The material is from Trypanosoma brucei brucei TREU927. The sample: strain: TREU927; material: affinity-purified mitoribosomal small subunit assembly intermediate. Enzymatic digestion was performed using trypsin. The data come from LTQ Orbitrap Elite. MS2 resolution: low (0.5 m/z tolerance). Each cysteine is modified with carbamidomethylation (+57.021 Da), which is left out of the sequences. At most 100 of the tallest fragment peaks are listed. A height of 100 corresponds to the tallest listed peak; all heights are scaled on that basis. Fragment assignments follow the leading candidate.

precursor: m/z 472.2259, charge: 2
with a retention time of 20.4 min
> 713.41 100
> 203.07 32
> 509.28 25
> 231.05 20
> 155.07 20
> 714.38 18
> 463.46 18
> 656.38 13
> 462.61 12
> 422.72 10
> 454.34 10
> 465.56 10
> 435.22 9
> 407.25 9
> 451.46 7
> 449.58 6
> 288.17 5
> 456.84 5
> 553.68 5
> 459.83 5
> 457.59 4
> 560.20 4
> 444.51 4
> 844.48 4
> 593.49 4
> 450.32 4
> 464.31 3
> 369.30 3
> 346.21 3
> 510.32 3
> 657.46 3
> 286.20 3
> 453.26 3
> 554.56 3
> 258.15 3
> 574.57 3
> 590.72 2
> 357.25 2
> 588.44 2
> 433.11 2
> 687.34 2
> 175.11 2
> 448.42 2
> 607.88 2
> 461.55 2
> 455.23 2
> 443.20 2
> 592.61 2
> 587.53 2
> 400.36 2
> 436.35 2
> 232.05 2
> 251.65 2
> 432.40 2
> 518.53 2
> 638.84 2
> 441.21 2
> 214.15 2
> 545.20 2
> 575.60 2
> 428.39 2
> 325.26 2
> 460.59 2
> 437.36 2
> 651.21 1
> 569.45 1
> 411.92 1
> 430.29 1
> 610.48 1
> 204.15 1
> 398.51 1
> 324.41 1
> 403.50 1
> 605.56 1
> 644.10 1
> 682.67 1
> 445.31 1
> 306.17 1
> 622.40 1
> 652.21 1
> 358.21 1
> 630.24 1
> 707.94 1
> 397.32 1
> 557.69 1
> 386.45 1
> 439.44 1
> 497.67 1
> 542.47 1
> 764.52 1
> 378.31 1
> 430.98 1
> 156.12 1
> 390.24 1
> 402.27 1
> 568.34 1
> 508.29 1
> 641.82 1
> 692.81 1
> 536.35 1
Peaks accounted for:
ion	m/z
y1+	175.11
y3+	346.21
y4+	509.28
y5+	656.38
y6+	713.41
y6++	357.25
y7+	844.48
y7++	422.72
b2+	231.05
b3+	288.17
b4+	435.22
a2+	203.07
a4+	407.25
prec-H2O++	463.46
b4+ iso1	436.35
y4+ iso1	510.32
y5+ iso1	657.46
y6+ iso1	714.38
Assignment: VMGFYNGR
Confidence in the match: 0.99
Could also be: n/a
Mass error: -1.0 ppm | Intensity explained: 57% | Bond coverage: 6 of 7 | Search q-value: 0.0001 | Organism: Trypanosoma brucei | Precursor neutral mass: 942.437 Da | Residues the ladder does not order: N6-G7